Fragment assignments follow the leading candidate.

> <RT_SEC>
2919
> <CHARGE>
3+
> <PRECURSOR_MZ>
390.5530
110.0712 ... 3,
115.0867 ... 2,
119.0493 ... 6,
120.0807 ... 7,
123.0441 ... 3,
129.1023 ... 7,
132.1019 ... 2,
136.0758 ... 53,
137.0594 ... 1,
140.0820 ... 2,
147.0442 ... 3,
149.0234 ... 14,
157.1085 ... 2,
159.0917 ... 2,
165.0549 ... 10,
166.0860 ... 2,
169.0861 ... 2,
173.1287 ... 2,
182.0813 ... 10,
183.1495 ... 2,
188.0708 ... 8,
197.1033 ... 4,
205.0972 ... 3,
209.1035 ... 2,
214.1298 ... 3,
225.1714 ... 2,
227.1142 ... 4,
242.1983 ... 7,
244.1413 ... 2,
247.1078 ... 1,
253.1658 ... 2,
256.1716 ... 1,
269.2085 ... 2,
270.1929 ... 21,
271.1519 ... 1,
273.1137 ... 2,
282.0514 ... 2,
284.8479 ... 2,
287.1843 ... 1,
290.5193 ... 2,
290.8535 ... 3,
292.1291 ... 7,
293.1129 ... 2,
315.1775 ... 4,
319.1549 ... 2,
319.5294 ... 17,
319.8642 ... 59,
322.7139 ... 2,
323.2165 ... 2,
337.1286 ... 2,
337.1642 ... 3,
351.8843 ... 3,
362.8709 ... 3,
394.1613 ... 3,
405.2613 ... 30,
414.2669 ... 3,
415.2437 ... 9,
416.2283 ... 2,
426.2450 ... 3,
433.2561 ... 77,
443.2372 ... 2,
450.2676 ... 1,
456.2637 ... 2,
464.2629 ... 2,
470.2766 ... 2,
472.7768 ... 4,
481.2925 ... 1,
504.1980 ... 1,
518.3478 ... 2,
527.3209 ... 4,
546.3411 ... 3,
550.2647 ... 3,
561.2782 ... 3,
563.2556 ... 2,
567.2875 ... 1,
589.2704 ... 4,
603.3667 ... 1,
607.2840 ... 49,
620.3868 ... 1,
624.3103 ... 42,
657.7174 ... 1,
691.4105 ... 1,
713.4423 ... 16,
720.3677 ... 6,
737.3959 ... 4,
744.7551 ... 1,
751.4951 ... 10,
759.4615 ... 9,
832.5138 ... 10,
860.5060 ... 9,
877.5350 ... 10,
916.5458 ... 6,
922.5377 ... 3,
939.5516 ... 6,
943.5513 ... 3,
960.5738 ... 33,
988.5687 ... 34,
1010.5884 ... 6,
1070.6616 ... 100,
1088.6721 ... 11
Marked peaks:
- 136.0758: imm(Y)
- 182.0813: y1
- 214.1298: internal-GR
- 242.1983: a2
- 253.1658: b2-17
- 270.1929: b2
- 292.1291: y2-18
- 293.1129: y2-17
- 315.1775: internal-GRT
- 394.1613: y3-17
- 405.2613: a3
- 415.2437: b3-18
- 416.2283: b3-17
- 433.2561: b3
- 443.2372: internal-GRTQ
- 518.3478: a4
- 546.3411: b4
- 550.2647: y4-17
- 567.2875: y4
- 603.3667: b5
- 607.2840: y5-17
- 624.3103: y5
- 720.3677: y6-17
- 737.3959: y6
- 759.4615: b6
- 832.5138: a7
- 860.5060: b7
- 960.5738: a8
- 988.5687: b8
Candidate peptides:
* RLYIGRTQY - 99%
PTMs: none
Chemical formula: C53H84N16O14
Mass error: +1.6 ppm
Share of listed intensity explained: 51%
Backbone bonds with an ion: 7 of 8
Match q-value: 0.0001
Protein's organism: Homo sapiens
Order not fixed by the main ion series: R1-L2

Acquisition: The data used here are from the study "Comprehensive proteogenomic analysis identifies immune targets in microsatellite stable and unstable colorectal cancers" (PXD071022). Sample: Homo sapiens. Sample conditions: material: primary tumor tissue (colon); clinical group: colorectal adenocarcinoma; extract: HLA class I peptides (W6/32 immunoprecipitation). Take into account that no protease digestion was applied to these peptides. Measurements were performed with Orbitrap Ascend as the instrument.